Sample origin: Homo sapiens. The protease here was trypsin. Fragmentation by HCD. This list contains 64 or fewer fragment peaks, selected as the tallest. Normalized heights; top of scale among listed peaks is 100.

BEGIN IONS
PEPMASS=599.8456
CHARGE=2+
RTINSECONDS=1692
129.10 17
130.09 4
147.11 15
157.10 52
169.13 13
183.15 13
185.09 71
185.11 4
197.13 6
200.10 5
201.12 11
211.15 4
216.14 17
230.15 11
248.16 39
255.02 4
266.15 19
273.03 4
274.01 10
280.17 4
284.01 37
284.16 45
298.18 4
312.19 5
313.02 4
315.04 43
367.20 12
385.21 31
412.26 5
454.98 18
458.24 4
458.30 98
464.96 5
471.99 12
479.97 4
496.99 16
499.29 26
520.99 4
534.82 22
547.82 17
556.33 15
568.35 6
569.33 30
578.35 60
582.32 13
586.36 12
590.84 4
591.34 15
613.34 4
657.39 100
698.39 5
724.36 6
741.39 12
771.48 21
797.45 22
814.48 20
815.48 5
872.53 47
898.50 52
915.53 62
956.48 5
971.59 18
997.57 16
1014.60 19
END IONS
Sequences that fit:
1) SPVTR(cit)AQPITK | 99%
PTMs: citrullination on R5
Formula: C52H91N15O17
Matched intensity: 71%
Protein: Odontogenesis associated phosphoprotein (ODAPH, Q17RF5)
Taxon: Homo sapiens
Residues the ladder does not order: P8-I9
Fragment annotation:
mz,ion
147.11,y1 +K
248.16,y2 +T
458.30,y4 +PI
586.36,y5 +Q
657.39,y6 +A
814.48,y7 +R(cit)
915.53,y8 +T
1014.60,y9 +V
556.33,y10++ +P
185.09,b2 +SP
284.16,b3 +V
385.21,b4 +T
613.34,b6 +R(cit)A
741.39,b7 +Q
129.10,y1-H2O
130.09,y1-NH3
230.15,y2-H2O
568.35,y5-H2O
569.33,y5-NH3
797.45,y7-NH3
898.50,y8-NH3
997.57,y9-NH3
499.29,y9-NH3++
547.82,y10-NH3++
266.15,b3-H2O
367.20,b4-H2O
724.36,b7-NH3
157.10,a2
590.84,parent-H2O++
591.34,parent-NH3++
169.13,int(PV-CO)
183.15,int(PI-CO)
197.13,int(PV)
200.10,int(AQ)
201.12,int(VT)
211.15,int(PI)
280.17,int(PVT-H2O)
298.18,int(PVT)
312.19,int(PIT)
458.24,int(TR(cit)AQ)